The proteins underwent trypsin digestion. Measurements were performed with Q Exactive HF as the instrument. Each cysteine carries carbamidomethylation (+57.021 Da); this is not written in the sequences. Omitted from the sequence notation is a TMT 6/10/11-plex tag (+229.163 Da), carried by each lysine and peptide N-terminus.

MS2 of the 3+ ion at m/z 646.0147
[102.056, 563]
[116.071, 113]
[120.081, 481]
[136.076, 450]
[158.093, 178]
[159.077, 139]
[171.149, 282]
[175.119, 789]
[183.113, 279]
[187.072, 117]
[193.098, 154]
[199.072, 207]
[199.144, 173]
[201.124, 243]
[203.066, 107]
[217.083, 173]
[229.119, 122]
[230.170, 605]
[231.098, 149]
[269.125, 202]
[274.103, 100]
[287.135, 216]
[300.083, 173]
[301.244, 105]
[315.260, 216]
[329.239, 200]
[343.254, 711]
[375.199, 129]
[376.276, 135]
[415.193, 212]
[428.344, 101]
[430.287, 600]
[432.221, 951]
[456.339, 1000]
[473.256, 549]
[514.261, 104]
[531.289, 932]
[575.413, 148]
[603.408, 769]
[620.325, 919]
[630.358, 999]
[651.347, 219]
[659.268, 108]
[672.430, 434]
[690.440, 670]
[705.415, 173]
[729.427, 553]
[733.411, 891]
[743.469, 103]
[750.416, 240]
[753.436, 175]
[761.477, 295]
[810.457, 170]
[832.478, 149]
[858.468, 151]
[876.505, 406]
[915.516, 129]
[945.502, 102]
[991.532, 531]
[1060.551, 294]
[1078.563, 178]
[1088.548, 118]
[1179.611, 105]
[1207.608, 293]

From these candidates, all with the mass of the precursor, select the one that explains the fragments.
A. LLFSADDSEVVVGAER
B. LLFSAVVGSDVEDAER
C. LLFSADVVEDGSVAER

Selected: A, LLFSADDSEVVVGAER. Matched ions (b and y): 18 for A, 7 for B and 8 for C.

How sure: 99%
Annotated peaks: 456.34 is b2 | 630.36 is y6 | 432.22 is y4 | 531.29 is y5 | 175.12 is y1 | 603.41 is b3 | 343.25 is b1 | 690.44 is b4 | 230.17 is whole tag | 102.06 is imm E | 729.43 is y7 | 473.26 is y9 2+ | 991.53 is b7 | 120.08 is imm F | 672.43 is b4-H2O | 876.51 is b6 | 761.48 is b5 | 1060.55 is b8-H2O | 1207.61 is b9 | 171.15 is VV-CO internal | 201.12 is EV-CO internal | 287.14 is y2-NH3 | 315.26 is a1 | 415.19 is y4-NH3 | 199.07 is SE-H2O internal | 158.09 is y1-NH3 | 1078.56 is b8 | 199.14 is VV internal | 217.08 is SE internal | 858.47 is y8 | 575.41 is a3 | 159.08 is SA internal | 375.20 is y3 | 229.12 is EV internal | 187.07 is AD internal | 203.07 is DS internal | 1179.61 is a9 | 514.26 is y5-NH3 | 743.47 is b5-H2O | 945.50 is y9 | 428.34 is a2 | 274.10 is SAD internal
Probably mixed in: VTPPEGYDVVTVFRE/3 at m/z 646.35, with 430.29 is b2 | 651.35 is y5 | 750.42 is y6 | 753.44 is b5 | 810.46 is b6 | 1088.55 is b8